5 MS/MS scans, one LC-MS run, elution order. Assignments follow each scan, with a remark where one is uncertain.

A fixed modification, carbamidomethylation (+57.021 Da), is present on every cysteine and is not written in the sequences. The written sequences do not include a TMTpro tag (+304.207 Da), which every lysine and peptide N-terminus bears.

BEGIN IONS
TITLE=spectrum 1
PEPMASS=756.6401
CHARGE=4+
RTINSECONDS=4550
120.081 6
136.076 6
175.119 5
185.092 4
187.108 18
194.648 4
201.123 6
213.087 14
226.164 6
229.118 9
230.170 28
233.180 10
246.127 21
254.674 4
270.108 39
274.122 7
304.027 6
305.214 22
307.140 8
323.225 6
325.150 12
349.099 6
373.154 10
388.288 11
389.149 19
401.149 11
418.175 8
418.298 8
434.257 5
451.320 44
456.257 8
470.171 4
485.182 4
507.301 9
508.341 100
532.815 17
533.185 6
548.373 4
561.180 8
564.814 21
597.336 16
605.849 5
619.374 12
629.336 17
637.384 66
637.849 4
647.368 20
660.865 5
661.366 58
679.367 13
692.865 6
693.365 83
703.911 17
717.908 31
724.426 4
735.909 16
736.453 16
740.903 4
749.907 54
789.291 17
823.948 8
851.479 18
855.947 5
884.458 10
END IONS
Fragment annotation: y2 508.341, b6++ 693.365, y3 637.384, b7++ 749.907, y1 451.320, internal PDG 270.108, cleaved tag 305.214, b4++ 564.814, internal CI-CO 246.127, internal CID 389.149, y5 851.479, b5++ 629.336, y4 736.453, internal PD 213.087, y3-H2O 619.374, internal PDGM 401.149, b10++ 884.458, b3++ 507.301, internal ID 229.118, internal PDGMC 561.180, internal CI 274.122, internal ID-CO 201.123, y1++ 226.164, internal GMC 349.099, b9++ 855.947, b7-H2O++ 740.903, y2++ 254.674, internal PD-CO 185.092
Peptide matches:
1. M(ox)EKDEQIPDGMCIDVEGK picked at isotope +1 (99%)
Intensity explained: 60%; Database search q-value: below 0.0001; From protein: Regucalcin (Rgn, Q03336)

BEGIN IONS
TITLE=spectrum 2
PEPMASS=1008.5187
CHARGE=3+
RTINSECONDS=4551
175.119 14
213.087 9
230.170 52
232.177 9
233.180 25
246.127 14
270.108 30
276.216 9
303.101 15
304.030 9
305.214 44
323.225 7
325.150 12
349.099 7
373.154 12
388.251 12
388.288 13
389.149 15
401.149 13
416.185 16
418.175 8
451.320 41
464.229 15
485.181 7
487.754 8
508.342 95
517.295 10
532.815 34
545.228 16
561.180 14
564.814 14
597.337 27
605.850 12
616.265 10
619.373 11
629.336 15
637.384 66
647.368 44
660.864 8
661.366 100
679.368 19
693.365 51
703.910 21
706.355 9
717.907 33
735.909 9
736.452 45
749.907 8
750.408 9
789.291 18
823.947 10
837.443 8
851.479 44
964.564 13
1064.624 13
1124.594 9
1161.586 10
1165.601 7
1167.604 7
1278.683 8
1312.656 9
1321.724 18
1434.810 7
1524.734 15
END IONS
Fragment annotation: y2 508.342, y3 637.384, b6++ 693.365, y4 736.452, y5 851.479, cleaved tag 305.214, y1 451.320, internal PDG 270.108, b6-CH4SO 1321.724, internal CID 389.149, y11 1524.734, b5++ 629.336, b4++ 564.814, internal PDGMC 561.180, y6 964.564, internal PDGM 401.149, b4-CH4SO 1064.624, y3-H2O 619.373, b2-CH4SO 517.295, b7++ 13C 750.408, y9 1312.656, y7 1124.594, b7++ 749.907, b7-CH4SO 1434.810, internal GMC 349.099
Peptide matches:
1. M(ox)EKDEQIPDGMCIDVEGK picked at isotope +1 (99%)
Intensity explained: 48%; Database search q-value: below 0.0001; From protein: Regucalcin (Rgn, Q03336)

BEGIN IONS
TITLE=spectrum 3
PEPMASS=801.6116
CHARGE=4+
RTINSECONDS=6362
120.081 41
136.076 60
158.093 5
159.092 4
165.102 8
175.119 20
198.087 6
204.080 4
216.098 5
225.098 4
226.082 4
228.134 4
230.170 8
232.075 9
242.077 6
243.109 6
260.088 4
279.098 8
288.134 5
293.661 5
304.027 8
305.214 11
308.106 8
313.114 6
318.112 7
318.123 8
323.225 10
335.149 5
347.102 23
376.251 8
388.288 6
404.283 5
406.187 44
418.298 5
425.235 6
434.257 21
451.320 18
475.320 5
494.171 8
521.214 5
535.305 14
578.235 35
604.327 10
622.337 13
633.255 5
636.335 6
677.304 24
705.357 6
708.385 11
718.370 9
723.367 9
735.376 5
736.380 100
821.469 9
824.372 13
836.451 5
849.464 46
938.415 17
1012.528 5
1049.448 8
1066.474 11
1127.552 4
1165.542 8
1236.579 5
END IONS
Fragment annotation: b4 736.380, immonium Y 136.076, b5 849.464, y3 406.187, immonium F 120.081, y5 578.235, y6 677.304, internal CAD 347.102, b1 434.257, y1 175.119, y8 938.415, b2 535.305, b3 622.337, y7 824.372, cleaved tag 305.214, y9 1066.474, a4 708.385, b3-H2O 604.327, a5 821.469, b4-H2O 718.370, internal CA 232.075, y9-NH3 1049.448, internal FCAD 494.171, internal FC 308.106, y10 1165.542, y2-NH3 318.123, internal YD 279.098, internal ADM 318.112, internal DGS-H2O 242.077, internal GSA-H2O 198.087, internal QN 243.109, b6 1012.528, y2 335.149, y4 521.214, y11 1236.579, internal GSA 216.098, y1-NH3 158.093, internal DGS 260.088, b7 1127.552, internal NI 228.134, internal CA-CO 204.080
Peptide matches:
1. ETSNIYDGSAFCADMAVQNFVGDACR picked at isotope +1 (99%)
Intensity explained: 81%; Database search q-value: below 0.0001; From protein: Urocanate hydratase (Uroc1, D3ZIC2)

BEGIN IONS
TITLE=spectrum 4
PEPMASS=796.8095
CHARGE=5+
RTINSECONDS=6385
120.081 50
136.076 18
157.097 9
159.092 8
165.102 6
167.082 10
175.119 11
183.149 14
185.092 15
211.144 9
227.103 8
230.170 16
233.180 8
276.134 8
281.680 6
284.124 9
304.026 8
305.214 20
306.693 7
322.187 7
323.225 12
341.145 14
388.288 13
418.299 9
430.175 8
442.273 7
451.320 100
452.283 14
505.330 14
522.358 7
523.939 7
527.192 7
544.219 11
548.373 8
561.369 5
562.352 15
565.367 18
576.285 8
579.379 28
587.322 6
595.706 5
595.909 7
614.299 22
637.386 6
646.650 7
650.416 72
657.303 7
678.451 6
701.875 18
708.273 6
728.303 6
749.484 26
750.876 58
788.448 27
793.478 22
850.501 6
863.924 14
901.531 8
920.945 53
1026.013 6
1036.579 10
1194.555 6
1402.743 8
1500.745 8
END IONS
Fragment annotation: y1 451.320, y3 650.416, immonium F 120.081, y2 579.379, y4 749.484, b4 793.478, cleaved tag 305.214, b2 565.367, y2-NH3 562.352, b1 452.283, internal PEN 341.145, internal PSMNN 544.219, b6 1036.579, internal PSMN 430.175, immonium W 159.092, b10-CH4SO 1500.745, internal PSMNNL 657.303, b5 850.501, b7++ 587.322, y2-NH3++ 281.680, b3 678.451, y2-H2O 561.369
Peptide matches:
1. FILDGWHEM(ox)DPENPLFQPSPSMNNLVAQK picked at isotope +1 (45%)
2. FILDGWHEMDPENPLFQPSPSM(ox)NNLVAQK picked at isotope +1 (40%)
The peaks do not settle the modification site.

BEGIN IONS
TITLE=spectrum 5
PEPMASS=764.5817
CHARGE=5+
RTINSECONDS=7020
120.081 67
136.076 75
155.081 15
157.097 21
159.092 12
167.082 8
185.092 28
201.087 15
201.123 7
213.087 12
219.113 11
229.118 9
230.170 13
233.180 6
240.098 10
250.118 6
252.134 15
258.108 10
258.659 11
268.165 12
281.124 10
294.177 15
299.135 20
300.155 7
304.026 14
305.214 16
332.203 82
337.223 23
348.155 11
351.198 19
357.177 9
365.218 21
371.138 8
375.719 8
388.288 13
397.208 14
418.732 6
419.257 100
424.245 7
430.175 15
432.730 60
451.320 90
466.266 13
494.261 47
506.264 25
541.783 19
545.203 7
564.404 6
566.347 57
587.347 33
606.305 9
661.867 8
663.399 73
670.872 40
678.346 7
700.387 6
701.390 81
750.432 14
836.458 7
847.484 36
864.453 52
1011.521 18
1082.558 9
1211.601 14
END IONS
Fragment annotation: b1 419.257, y1 451.320, y3++ 332.203, b4 701.390, immonium Y 136.076, y3 663.399, immonium F 120.081, y2 566.347, b5 864.453, internal PPGIE 494.261, y10++ 670.872, y5 847.484, b3 587.347, internal PS 185.092, internal PPGI 365.218, internal PS-CO 157.097, internal PSN 299.135, b6 1011.521, cleaved tag 305.214, internal AE 201.087, internal PPG 252.134, internal PG 155.081, y4 750.432, internal PGIE 397.208, b8 1211.601, internal DP 213.087, internal PGI 268.165, internal FA 219.113, internal FAE 348.155, internal EQ-H2O 240.098, internal PSN-H2O 281.124, internal EQ 258.108, b7 1082.558, internal EV 229.118, internal VEQ 357.177, internal PS-H2O 167.082, y4++ 375.719, y10-H2O++ 661.867, internal EV-CO 201.123, internal AEV 300.155, a5 836.458, y5++ 424.245
Peptide matches:
1. NPANYFAEVEQMAFDPSNM(ox)PPGIEPSPDK picked at isotope +2 (50%)
2. NPANYFAEVEQM(ox)AFDPSNMPPGIEPSPDK picked at isotope +2 (35%)
The peaks do not settle the modification site.
From protein: Catalase (Cat, P04762)

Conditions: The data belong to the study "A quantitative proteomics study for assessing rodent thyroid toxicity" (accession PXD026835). The sample originates from Rattus norvegicus. The sample: strain: Wistar (RjHan:WI), male; material: liver; fraction: 2. Protease used: trypsin. Fragmentation by HCD; spectra measured on Q Exactive HF.